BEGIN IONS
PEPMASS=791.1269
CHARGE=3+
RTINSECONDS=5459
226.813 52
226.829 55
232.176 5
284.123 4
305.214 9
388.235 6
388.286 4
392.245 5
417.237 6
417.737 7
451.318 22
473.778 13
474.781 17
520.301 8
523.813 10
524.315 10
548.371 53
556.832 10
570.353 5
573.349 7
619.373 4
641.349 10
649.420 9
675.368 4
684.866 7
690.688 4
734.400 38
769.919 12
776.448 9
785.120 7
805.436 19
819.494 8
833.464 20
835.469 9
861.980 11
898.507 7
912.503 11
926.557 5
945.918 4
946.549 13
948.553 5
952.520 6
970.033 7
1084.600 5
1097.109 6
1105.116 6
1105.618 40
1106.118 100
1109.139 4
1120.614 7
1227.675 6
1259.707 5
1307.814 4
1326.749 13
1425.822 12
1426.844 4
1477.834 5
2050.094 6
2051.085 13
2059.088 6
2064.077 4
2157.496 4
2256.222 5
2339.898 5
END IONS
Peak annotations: -
Assignment: no reliable match

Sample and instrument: Protease for the digest: trypsin. Mass spectrometer used: Orbitrap Fusion Lumos.